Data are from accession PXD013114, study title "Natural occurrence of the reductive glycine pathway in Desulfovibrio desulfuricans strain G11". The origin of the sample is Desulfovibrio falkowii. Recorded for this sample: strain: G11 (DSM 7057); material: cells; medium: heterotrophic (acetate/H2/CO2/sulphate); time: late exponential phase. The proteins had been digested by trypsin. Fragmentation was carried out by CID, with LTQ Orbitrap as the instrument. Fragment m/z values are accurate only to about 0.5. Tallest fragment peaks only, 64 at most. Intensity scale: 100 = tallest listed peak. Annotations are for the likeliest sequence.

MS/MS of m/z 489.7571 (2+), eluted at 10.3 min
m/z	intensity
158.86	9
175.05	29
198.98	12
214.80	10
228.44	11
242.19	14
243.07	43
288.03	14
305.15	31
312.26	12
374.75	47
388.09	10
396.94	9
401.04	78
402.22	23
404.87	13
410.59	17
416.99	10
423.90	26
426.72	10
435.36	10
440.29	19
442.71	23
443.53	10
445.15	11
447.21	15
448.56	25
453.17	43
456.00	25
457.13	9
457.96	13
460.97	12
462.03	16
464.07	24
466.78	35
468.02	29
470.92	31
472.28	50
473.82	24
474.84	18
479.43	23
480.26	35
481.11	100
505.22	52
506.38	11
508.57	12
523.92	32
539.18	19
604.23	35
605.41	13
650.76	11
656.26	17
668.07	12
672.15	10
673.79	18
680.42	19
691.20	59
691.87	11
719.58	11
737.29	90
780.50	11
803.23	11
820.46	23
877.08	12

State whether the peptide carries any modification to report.
No, none to report.

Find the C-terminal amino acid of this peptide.
K, lysine.

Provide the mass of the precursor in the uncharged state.
Subtract 1.00728 from the m/z and multiply the result by 2: 977.500 Da.

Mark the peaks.
305.15 [y3 +ASK] | 505.22 [y5 +TV] | 604.23 [y6 +V] | 691.20 [y7 +S] | 820.46 [y8 +E] | 410.59 [y8^2] | 158.86 [b2 +TG] | 288.03 [b3 +E] | 456.00 [b5-18] | 656.26 [b7-18] | 480.26 [precursor-18^2] | 457.13 [b5-18 M+1] | 506.38 [y5 M+1] | 605.41 [y6 M+1]

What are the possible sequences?
TGESVTVASK
Chance of being right: 0.99
Competing matches: none close